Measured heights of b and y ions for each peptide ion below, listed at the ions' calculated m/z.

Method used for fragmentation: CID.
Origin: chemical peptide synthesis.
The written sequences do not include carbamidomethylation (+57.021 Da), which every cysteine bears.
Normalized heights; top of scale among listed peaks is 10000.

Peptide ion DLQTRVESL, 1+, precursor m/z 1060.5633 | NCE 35
(348.177 18) = y3;
(357.177 88) = b3;
(447.245 37) = y4;
(458.225 136) = b4;
(603.346 142) = y5;
(614.326 689) = b5;
(704.394 211) = y6;
(713.394 212) = b6;
(832.452 802) = y7;
(842.437 2527) = b7;
(929.469 623) = b8;
(945.536 10000) = y8

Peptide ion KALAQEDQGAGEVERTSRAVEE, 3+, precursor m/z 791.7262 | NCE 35
(277.103 50) = y2;
(302.158 14) = y5²⁺;
(313.223 269) = b3;
(321.184 12) = b6²⁺;
(376.171 20) = y3;
(384.261 581) = b4;
(396.198 46) = y7²⁺;
(447.209 44) = y4;
(471.238 39) = b9²⁺;
(474.249 512) = y8²⁺;
(506.757 51) = b10²⁺;
(512.319 197) = b5;
(535.267 36) = b11²⁺;
(538.770 106) = y9²⁺;
(588.304 750) = y10²⁺;
(603.310 85) = y5;
(641.362 394) = b6;
(649.323 60) = b13²⁺;
(652.826 205) = y11²⁺;
(681.336 911) = y12²⁺;
(690.342 289) = y6;
(713.844 135) = b14²⁺;
(716.855 477) = y13²⁺;
(745.366 1377) = y14²⁺;
(756.389 1924) = b7;
(791.895 74) = b15²⁺;
(809.395 8018) = y15²⁺;
(842.418 67) = b16²⁺;
(866.908 4390) = y16²⁺;
(884.447 250) = b8;
(885.935 221) = b17²⁺;
(931.430 5083) = y17²⁺;
(941.469 120) = b9;
(947.490 366) = y8;
(963.985 256) = b18²⁺;
(995.459 4390) = y18²⁺;
(999.504 241) = b19²⁺;
(1012.506 151) = b10;
(1030.978 10000) = y19²⁺;
(1069.527 136) = b11;
(1076.533 45) = y9;
(1087.520 8838) = y20²⁺;
(1123.038 9028) = y21²⁺;
(1175.601 97) = y10;
(1198.570 308) = b12;
(1297.638 40) = b13;
(1304.644 8) = y11;
(1361.666 19) = y12;
(1426.681 144) = b14;
(1432.703 4) = y13;
(1489.724 6) = y14;
(1582.782 3) = b15;
(1617.783 22) = y15;
(1732.810 1) = y16

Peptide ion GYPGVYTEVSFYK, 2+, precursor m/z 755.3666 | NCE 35
(221.092 13) = b2;
(310.176 49) = y2;
(318.145 10) = b3;
(375.166 39) = b4;
(457.245 178) = y3;
(474.235 430) = b5;
(544.277 221) = y4;
(568.287 4) = y9²⁺;
(637.298 188) = b6;
(643.345 84) = y5;
(645.324 10000) = y11²⁺;
(726.856 16) = y12²⁺;
(738.346 131) = b7;
(772.388 87) = y6;
(867.388 45) = b8;
(873.435 216) = y7;
(966.457 159) = b9;
(1036.499 877) = y8;
(1053.489 151) = b10;
(1135.567 70) = y9;
(1192.589 104) = y10;
(1200.557 56) = b11;
(1289.641 231) = y11;
(1363.620 53) = b12

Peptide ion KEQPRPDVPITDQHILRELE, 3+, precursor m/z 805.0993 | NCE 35
(242.132 71) = b4²⁺;
(258.145 615) = b2;
(261.145 627) = y2;
(320.182 208) = b5²⁺;
(330.190 515) = y5²⁺;
(386.203 159) = b3;
(386.732 530) = y6²⁺;
(390.187 277) = y3;
(426.222 1339) = b7²⁺;
(455.261 895) = y7²⁺;
(483.256 241) = b4;
(519.291 683) = y8²⁺;
(524.283 838) = b9²⁺;
(546.288 1916) = y4;
(627.328 1633) = y10²⁺;
(631.349 2057) = b11²⁺;
(639.357 1227) = b5;
(659.372 4457) = y5;
(688.862 2654) = b12²⁺;
(732.396 4609) = y12²⁺;
(736.410 1007) = b6;
(752.891 1644) = b13²⁺;
(772.456 10000) = y6;
(781.930 5402) = y13²⁺;
(821.421 2695) = b14²⁺;
(839.444 606) = y14²⁺;
(851.437 3414) = b7;
(877.963 4391) = b15²⁺;
(909.515 2887) = y7;
(934.505 2473) = b16²⁺;
(950.505 2926) = b8;
(966.021 1619) = y16²⁺;
(1012.555 2572) = b17²⁺;
(1014.547 2328) = y17²⁺;
(1037.574 2658) = y8;
(1047.558 1303) = b9;
(1077.077 6059) = b18²⁺;
(1078.577 3566) = y18²⁺;
(1133.619 6621) = b19²⁺;
(1143.098 6590) = y19²⁺;
(1152.601 1748) = y9;
(1160.642 1071) = b10;
(1253.648 1204) = y10;
(1261.690 495) = b11;
(1366.733 196) = y11;
(1376.717 1753) = b12;
(1463.785 421) = y12;
(1504.775 457) = b13;
(1562.854 187) = y13;
(1641.834 65) = b14

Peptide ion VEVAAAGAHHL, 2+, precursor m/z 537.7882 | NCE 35
(229.118 4539) = b2;
(267.643 38) = y5²⁺;
(269.161 1821) = y2;
(303.161 159) = y6²⁺;
(328.187 2463) = b3;
(338.680 979) = y7²⁺;
(374.198 436) = y8²⁺;
(399.224 1346) = b4;
(406.220 2812) = y3;
(423.733 10000) = y9²⁺;
(470.261 2559) = b5;
(472.241 2751) = b10²⁺;
(477.257 1697) = y4;
(488.254 2194) = y10²⁺;
(534.278 120) = y5;
(598.320 689) = b7;
(605.315 6792) = y6;
(669.357 587) = b8;
(676.353 5610) = y7;
(747.390 6831) = y8;
(806.416 770) = b9;
(846.458 5459) = y9;
(943.474 380) = b10;
(975.501 34) = y10

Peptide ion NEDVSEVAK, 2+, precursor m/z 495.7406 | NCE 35
(147.113 138) = y1;
(218.150 398) = y2;
(244.093 3018) = b2;
(316.684 45) = y6²⁺;
(317.218 305) = y3;
(359.120 1249) = b3;
(438.719 561) = y8²⁺;
(446.261 554) = y4;
(458.188 1448) = b4;
(533.293 3496) = y5;
(545.220 152) = b5;
(632.361 2096) = y6;
(674.263 101) = b6;
(747.388 10000) = y7;
(773.331 201) = b7;
(844.368 195) = b8;
(876.431 243) = y8

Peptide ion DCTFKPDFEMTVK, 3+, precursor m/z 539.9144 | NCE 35
(174.118 64) = y3²⁺;
(239.638 51) = y4²⁺;
(246.181 59) = y2;
(276.065 1159) = b2;
(304.160 52) = y5²⁺;
(326.642 76) = b5²⁺;
(347.229 151) = y3;
(375.168 134) = b6²⁺;
(377.113 308) = b3;
(377.694 254) = y6²⁺;
(432.681 146) = b7²⁺;
(435.207 114) = y7²⁺;
(478.269 275) = y4;
(483.734 640) = y8²⁺;
(506.216 269) = b8²⁺;
(524.181 521) = b4;
(547.781 428) = y9²⁺;
(570.737 46) = b9²⁺;
(607.312 282) = y5;
(621.315 1830) = y10²⁺;
(636.257 993) = b10²⁺;
(652.276 132) = b5;
(671.839 10000) = y11²⁺;
(686.781 242) = b11²⁺;
(736.315 429) = b12²⁺;
(749.329 54) = b6;
(751.855 273) = y12²⁺;
(754.380 103) = y6;
(864.356 90) = b7;
(869.407 90) = y7;
(966.460 339) = y8

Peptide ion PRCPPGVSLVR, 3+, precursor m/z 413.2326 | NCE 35
(175.119 244) = y1;
(194.139 158) = y3²⁺;
(207.600 72) = b3²⁺;
(237.655 898) = y4²⁺;
(254.161 726) = b2;
(256.126 889) = b4²⁺;
(274.187 1595) = y2;
(287.190 688) = y5²⁺;
(304.652 719) = b5²⁺;
(315.700 22) = y6²⁺;
(333.163 2620) = b6²⁺;
(364.227 585) = y7²⁺;
(382.697 8345) = b7²⁺;
(387.271 1432) = y3;
(412.753 2) = y8²⁺;
(414.192 10) = b3;
(426.213 492) = b8²⁺;
(474.303 10000) = y4;
(482.755 392) = b9²⁺;
(492.768 829) = y9²⁺;
(511.245 170) = b4;
(532.289 157) = b10²⁺;
(570.819 245) = y10²⁺;
(573.372 1076) = y5;
(608.297 23) = b5;
(630.393 1527) = y6;
(665.319 2482) = b6;
(727.446 533) = y7;
(764.387 856) = b7;
(824.499 1) = y8;
(851.419 56) = b8;
(964.503 2) = b9

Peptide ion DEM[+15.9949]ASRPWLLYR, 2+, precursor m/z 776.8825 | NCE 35
(245.077 88) = b2;
(338.182 129) = y2;
(392.112 190) = b3;
(424.245 9) = y6²⁺;
(451.266 274) = y3;
(463.149 89) = b4;
(502.295 370) = y7²⁺;
(545.811 172) = y8²⁺;
(550.181 566) = b5;
(564.350 156) = y4;
(581.330 499) = y9²⁺;
(608.295 109) = b10²⁺;
(654.848 3271) = y10²⁺;
(689.827 198) = b11²⁺;
(706.282 575) = b6;
(719.369 10000) = y11²⁺;
(750.430 168) = y5;
(803.335 13) = b7;
(847.482 2042) = y6;
(989.415 130) = b8;
(1003.584 18) = y7;
(1102.499 392) = b9;
(1161.653 18) = y9;
(1215.583 539) = b10;
(1378.646 786) = b11

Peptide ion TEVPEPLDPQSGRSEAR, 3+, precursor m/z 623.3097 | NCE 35
(175.119 1) = y1;
(231.098 1121) = b2;
(246.156 45) = y2;
(330.166 1033) = b3;
(338.180 4) = y6²⁺;
(375.199 1) = y3;
(427.219 18) = b4;
(462.231 4) = y4;
(494.252 335) = y9²⁺;
(551.765 11) = y10²⁺;
(556.261 95) = b5;
(608.307 21) = y11²⁺;
(653.314 4) = b6;
(656.834 597) = y12²⁺;
(721.355 129) = y13²⁺;
(762.385 24) = y7;
(766.398 10) = b7;
(769.882 10000) = y14²⁺;
(811.886 24) = b15²⁺;
(819.416 1289) = y15²⁺;
(847.405 1) = b16²⁺;
(881.425 71) = b8;
(883.937 21) = y16²⁺;
(890.444 3) = y8;
(987.497 75) = y9

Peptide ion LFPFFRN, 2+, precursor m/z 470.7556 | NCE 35
(133.061 1) = y1;
(261.160 2023) = b2;
(289.162 22) = y2;
(292.153 3) = y4²⁺;
(340.679 10000) = y5²⁺;
(358.213 120) = b3;
(404.729 88) = b6²⁺;
(414.214 192) = y6²⁺;
(436.230 164) = y3;
(505.281 33) = b4;
(583.299 142) = y4;
(652.349 27) = b5;
(680.352 5918) = y5;
(808.450 122) = b6;
(827.420 34) = y6

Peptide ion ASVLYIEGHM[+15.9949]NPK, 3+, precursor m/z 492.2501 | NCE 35
(147.113 4) = y1;
(159.076 989) = b2;
(179.608 4) = y3²⁺;
(244.166 48) = y2;
(253.126 18) = y4²⁺;
(258.145 1081) = b3;
(321.655 71) = y5²⁺;
(350.166 702) = y6²⁺;
(358.208 63) = y3;
(371.229 1383) = b4;
(414.687 644) = y7²⁺;
(471.229 1990) = y8²⁺;
(485.753 122) = b9²⁺;
(505.244 88) = y4;
(534.292 346) = b5;
(552.761 10000) = y9²⁺;
(559.271 3) = b10²⁺;
(642.303 70) = y5;
(647.376 92) = b6;
(699.324 181) = y6;
(776.419 78) = b7;
(828.367 106) = y7;
(833.440 8) = b8;
(941.451 36) = y8;
(1104.514 13) = y9